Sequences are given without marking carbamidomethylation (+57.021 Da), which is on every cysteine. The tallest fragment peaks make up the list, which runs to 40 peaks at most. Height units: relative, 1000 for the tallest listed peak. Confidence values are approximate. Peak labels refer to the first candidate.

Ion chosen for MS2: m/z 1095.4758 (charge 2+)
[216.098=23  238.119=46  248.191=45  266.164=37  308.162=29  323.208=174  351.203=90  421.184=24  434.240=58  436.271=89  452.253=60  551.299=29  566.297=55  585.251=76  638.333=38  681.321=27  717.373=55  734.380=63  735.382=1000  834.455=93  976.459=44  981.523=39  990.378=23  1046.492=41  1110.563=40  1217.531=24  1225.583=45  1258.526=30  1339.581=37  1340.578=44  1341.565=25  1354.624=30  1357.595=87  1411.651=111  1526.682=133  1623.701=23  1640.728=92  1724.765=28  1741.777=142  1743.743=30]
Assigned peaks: y2 (266.164); y4 (436.271); y5 (551.299); y6 (638.333); y7 (735.382); y8 (834.455); y9 (981.523); y10 (1110.563); y11 (1225.583); y12 (1354.624); y13 (1411.651); y14 (1526.682); y15 (1640.728); y16 (1741.777); y18 2+ (976.459); y7-H2O (717.373); y15-NH3 (1623.701); y16-NH3 (1724.765); b3-H3PO4 (238.119); b4-H3PO4 (351.203); b5-H3PO4 (452.253); b6-H3PO4 (566.297); b7-H3PO4 (681.321); b12-H3PO4 (1258.526); b13-H3PO4 (1357.595); prec-H3PO4 2+ (1046.492); int. TN (216.098); int. PSDGLD (585.251)
Best hit: AS(+79.97)PITNDGEDEFVPSDGLDK(+4.03)
Confidence: confident, 99%
Precursor error: +0.9 ppm
Explained intensity: 82%
Backbone bonds with an ion: 15 of 19
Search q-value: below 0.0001
Observed mass: 2188.937 Da

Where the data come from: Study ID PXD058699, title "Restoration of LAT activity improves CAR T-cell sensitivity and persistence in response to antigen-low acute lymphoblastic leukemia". The biological source of the sample is Homo sapiens. The protein sample was treated with trypsin for digestion. These are HCD spectra acquired on Q Exactive HF-X.